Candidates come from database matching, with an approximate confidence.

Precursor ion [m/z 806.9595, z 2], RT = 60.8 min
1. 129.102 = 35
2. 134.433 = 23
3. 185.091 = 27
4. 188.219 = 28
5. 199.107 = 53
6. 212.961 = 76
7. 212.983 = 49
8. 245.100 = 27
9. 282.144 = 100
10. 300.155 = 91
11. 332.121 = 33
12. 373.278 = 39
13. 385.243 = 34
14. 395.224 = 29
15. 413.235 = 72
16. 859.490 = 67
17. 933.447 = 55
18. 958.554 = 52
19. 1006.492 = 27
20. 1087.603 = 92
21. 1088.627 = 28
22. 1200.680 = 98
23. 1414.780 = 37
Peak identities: {"y1-H2O": 129.102, "b2": 199.107, "b3-H2O": 282.144, "b3": 300.155, "y3": 373.278, "a4": 385.243, "b4-H2O": 395.224, "b4": 413.235, "y8": 859.490, "y9": 958.554, "y10": 1087.603, "y11": 1200.680}
Possible identities:
1. PTTIIEVNGDTVIIK (high, 99%)
Mass error: -2.4 ppm
Matched intensity: 65%
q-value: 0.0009

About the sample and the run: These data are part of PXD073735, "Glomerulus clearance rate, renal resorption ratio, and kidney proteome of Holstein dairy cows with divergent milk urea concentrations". The sample derives from Bos taurus. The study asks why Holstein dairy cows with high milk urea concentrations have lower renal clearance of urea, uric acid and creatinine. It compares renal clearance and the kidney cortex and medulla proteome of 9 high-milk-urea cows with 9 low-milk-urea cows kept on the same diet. The sample was digested using trypsin. Recorded on Q Exactive HF.